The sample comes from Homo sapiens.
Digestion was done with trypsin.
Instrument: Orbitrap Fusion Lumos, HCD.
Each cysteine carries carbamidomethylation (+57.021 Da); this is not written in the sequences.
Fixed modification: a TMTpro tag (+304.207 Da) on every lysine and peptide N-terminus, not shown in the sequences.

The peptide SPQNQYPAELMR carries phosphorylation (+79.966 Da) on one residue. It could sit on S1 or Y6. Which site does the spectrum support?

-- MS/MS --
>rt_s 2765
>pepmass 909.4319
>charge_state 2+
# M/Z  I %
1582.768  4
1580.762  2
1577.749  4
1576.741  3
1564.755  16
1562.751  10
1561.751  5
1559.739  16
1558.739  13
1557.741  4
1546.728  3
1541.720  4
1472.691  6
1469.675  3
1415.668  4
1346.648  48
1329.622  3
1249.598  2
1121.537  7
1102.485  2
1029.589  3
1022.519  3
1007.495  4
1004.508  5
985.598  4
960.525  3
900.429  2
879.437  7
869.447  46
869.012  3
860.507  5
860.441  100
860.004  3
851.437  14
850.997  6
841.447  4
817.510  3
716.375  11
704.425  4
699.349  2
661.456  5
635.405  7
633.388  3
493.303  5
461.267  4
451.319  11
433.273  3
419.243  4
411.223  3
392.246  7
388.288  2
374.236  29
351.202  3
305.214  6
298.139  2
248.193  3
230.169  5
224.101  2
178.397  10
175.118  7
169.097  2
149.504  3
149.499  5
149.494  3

The modification resides on S1; written in full, S[Phospho]PQNQYPAELMR. y7 at 879.437, y9 at 1121.537 and y11 at 1346.648: consistent with S1, not with Y6.

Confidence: 99%
Assigned peaks:
175.118: y1
298.139: int PAE
305.214: tag ion
411.223: int PAEL
419.243: y3
699.349: y6-NH3
716.375: y6
841.447: b5-H3PO4
860.441: p-H3PO4++
879.437: y7
900.429: p-H2O++
1004.508: b6-H3PO4
1007.495: y8
1102.485: b6
1121.537: y9
1249.598: y10
1329.622: y11-NH3
1346.648: y11